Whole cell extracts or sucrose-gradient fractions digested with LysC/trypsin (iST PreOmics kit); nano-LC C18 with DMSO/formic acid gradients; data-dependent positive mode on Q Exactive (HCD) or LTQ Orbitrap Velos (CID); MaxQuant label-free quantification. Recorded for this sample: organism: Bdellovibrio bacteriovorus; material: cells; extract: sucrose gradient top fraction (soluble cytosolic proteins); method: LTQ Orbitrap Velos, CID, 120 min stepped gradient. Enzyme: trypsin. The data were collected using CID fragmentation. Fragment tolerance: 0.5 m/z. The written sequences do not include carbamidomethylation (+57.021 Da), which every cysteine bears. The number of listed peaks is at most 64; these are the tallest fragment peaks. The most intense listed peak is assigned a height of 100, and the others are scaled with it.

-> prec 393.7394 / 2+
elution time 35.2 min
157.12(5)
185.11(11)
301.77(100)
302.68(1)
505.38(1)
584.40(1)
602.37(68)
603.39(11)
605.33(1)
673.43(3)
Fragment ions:
301.77	y6^2+
602.37	y6
603.39	y6 isotope
185.11	b2
157.12	a2
673.43	y7
584.40	y6-H2O
Ranking: {"IAPTVSAK": 0.90}
Mods: none; Calculated mass: 785.4647 Da; Share of listed intensity explained: 98%; Cleavages seen: 2 of 7; Source protein: S1 motif domain-containing protein (AZI86_17225, A0A150WES8); Residues: 12-19; Organism: Bdellovibrio bacteriovorus; Observed mass: 785.464 Da